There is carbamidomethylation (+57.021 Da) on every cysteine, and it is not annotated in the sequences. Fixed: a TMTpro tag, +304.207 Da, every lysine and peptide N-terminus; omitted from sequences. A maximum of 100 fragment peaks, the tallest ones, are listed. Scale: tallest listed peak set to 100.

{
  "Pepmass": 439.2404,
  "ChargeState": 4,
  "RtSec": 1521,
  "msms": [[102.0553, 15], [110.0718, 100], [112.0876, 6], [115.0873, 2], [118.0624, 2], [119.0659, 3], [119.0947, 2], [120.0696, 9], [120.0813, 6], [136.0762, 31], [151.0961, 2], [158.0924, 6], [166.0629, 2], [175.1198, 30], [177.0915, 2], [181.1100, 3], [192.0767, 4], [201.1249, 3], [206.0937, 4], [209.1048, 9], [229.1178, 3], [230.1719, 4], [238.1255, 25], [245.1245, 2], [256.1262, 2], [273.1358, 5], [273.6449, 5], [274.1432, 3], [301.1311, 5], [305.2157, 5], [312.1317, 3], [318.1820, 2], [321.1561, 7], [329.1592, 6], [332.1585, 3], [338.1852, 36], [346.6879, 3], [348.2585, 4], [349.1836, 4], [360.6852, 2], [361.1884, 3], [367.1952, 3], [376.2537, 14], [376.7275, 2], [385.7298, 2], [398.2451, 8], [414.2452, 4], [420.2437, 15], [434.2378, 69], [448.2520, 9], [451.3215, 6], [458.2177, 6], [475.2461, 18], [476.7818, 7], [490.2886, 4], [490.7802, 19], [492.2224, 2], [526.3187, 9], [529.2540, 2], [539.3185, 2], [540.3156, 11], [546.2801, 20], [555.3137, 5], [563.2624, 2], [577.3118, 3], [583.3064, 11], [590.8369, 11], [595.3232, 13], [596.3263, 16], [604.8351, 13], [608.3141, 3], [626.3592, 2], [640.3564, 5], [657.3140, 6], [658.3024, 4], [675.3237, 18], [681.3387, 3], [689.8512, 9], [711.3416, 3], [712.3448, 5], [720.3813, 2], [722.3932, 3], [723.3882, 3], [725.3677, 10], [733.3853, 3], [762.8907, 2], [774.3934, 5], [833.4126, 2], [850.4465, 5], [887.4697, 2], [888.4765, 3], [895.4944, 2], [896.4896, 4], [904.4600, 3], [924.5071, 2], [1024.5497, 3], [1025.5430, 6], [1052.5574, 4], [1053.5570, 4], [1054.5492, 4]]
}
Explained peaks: Imm-E (102.0553); Imm-H (110.0718); Imm-R-NH3 (112.0876); Imm-Y (136.0762); y1-NH3 (158.0924); y1 (175.1198); int AH-CO (181.1100); int DI-CO (201.1249); int AH (209.1048); int DI (229.1178); y3++ (238.1255); int HY-CO (273.1358); y4++ (273.6449); int HY (301.1311); whole tag (305.2157); y2-NH3 (321.1561); y5-H2O++ (329.1592); y2 (338.1852); a1 (348.2585); b1 (376.2537); b4++ (376.7275); b5++ (434.2378); y3-NH3 (458.2177); y3 (475.2461); b6++ (490.7802); int YGRD (492.2224); y4-NH3 (529.2540); b2 (539.3185); b7++ (540.3156); y4 (546.2801); b8-NH3++ (596.3263); b8++ (604.8351); y10++ (608.3141); b9++ (640.3564); y5-H2O (657.3140); y5-NH3 (658.3024); y5 (675.3237); y11-NH3++ (681.3387); y11++ (689.8512); y6 (774.3934); b5-NH3 (850.4465); y7 (887.4697)
Shortlist:
- AYGRDIVEAHYR [0.99]
Modifications: only the fixed ones
Elemental formula: C72[13C]7H121N21[15N]2O22
Backbone bonds with an ion: 10 of 11
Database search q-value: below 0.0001
Measured neutral mass: 1752.932 Da
Stretches of unproven order: G3-R4

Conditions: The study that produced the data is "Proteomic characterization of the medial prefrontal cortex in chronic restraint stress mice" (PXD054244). organism=Mus musculus. Experimental condition: material: medial prefrontal cortex. Digestion enzyme: trypsin. The experiment used Orbitrap Fusion Lumos as its mass spectrometer.